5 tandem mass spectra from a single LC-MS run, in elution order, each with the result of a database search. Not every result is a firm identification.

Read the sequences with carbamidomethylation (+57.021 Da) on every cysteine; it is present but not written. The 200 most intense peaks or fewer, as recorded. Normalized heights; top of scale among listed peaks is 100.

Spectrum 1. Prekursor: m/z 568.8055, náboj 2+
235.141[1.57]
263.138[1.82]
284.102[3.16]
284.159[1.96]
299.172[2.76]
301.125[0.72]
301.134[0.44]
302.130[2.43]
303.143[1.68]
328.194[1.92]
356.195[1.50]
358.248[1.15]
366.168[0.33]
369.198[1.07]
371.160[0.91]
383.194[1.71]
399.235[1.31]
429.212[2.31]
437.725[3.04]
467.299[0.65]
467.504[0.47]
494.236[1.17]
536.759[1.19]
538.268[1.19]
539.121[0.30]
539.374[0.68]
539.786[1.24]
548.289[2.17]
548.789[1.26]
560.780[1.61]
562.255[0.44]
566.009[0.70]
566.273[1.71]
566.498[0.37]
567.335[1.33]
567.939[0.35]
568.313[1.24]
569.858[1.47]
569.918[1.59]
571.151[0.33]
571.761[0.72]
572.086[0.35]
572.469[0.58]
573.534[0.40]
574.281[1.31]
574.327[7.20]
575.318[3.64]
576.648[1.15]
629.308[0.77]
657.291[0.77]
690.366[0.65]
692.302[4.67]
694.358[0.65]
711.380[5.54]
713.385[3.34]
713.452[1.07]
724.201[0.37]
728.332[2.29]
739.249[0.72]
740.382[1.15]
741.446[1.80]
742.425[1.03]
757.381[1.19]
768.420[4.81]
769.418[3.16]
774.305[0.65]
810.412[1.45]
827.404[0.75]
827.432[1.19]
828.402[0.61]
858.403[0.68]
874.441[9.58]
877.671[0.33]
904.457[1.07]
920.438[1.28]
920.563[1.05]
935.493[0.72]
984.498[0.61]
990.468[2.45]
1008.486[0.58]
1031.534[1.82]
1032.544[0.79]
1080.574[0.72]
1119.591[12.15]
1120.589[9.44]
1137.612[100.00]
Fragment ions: -
Candidate sequences: unidentified

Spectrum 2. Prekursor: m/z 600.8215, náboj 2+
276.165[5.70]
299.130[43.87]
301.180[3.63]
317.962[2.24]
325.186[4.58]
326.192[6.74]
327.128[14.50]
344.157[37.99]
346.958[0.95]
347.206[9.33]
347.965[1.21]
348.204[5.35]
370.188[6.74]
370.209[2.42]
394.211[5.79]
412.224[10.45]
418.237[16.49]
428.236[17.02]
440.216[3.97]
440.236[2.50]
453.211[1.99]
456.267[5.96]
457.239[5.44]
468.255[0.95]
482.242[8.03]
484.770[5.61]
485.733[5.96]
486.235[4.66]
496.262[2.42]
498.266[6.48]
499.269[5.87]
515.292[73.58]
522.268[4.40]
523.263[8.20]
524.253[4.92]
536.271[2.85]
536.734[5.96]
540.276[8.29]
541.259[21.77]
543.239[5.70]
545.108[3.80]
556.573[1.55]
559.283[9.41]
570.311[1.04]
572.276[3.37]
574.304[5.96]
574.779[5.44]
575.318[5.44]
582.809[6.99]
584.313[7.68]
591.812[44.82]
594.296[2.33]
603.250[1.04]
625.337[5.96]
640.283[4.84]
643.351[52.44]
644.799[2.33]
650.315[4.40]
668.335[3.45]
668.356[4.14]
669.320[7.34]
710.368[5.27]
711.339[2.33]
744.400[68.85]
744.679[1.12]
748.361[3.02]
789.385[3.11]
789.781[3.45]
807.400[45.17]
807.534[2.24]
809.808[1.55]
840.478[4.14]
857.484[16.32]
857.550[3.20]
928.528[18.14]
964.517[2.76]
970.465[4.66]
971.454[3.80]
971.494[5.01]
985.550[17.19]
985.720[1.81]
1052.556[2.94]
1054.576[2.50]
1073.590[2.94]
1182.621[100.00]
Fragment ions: -
Candidate sequences: none found

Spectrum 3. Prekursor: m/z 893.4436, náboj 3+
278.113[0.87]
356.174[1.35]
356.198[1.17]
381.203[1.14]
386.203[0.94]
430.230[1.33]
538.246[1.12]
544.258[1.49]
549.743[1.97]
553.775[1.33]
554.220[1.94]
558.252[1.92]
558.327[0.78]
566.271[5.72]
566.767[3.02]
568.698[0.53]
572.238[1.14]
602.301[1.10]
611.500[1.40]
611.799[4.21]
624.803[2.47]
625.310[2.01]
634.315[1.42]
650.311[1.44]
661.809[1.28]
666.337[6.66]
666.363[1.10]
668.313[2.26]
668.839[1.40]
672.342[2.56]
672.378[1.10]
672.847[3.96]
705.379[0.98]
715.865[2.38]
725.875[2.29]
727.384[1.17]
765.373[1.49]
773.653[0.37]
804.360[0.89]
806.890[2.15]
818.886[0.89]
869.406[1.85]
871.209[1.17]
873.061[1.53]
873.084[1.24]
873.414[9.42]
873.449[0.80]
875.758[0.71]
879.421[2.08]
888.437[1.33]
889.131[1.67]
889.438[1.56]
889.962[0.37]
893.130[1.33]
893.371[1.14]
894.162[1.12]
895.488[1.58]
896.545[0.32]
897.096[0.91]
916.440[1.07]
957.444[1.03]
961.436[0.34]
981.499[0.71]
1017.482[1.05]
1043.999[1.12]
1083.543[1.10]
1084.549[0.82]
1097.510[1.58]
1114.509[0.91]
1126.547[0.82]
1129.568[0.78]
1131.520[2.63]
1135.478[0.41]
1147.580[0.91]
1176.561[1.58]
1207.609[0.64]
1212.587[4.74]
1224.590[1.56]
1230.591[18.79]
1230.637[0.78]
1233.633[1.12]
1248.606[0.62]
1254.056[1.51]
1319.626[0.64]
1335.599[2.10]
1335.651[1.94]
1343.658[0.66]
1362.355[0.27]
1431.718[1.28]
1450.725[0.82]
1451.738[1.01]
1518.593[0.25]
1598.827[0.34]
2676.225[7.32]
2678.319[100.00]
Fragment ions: -
Candidate sequences: no peptide assigned

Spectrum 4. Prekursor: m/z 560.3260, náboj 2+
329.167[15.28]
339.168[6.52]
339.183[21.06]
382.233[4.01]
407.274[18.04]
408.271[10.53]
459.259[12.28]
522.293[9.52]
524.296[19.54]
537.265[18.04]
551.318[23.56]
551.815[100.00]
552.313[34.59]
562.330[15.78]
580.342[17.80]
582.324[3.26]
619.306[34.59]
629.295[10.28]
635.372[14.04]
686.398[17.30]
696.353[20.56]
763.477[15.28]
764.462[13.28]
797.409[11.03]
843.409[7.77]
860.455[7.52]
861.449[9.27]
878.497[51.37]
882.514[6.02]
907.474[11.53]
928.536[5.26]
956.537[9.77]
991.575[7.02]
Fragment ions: -
Candidate sequences: no peptide assigned

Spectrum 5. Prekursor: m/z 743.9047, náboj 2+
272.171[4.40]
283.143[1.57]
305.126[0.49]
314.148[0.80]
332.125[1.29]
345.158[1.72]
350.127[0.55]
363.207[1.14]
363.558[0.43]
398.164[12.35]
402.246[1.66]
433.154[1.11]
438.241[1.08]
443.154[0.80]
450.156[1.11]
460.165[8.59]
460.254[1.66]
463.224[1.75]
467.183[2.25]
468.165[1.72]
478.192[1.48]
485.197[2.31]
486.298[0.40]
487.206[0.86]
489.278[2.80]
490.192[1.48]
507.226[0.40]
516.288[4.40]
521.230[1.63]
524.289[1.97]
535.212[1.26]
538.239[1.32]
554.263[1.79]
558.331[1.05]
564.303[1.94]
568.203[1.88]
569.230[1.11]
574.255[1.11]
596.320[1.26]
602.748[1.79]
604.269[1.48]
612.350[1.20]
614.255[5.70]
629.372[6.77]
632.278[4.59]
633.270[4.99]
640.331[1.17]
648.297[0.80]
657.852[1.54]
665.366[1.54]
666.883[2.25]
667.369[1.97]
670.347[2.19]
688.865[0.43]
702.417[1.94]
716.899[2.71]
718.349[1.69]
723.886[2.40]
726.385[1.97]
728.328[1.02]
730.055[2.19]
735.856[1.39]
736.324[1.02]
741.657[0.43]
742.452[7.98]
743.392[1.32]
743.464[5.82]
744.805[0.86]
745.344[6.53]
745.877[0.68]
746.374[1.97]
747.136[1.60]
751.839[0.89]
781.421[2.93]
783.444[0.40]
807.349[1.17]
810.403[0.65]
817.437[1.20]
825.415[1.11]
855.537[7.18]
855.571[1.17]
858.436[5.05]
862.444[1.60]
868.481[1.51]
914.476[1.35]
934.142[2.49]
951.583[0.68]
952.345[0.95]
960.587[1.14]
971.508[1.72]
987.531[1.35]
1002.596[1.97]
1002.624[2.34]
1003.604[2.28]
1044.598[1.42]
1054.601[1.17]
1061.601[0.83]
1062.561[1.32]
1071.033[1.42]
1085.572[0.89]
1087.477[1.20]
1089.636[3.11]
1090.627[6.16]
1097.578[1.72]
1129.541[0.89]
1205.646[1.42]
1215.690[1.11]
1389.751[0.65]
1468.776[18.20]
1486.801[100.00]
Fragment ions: -
Candidate sequences: no peptide assigned

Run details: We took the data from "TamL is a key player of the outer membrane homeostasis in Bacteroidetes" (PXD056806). The sample derives from Flavobacterium johnsoniae. Recorded for this sample: medium: CYE medium. Proteins were digested with trypsin. Run on timsTOF Pro.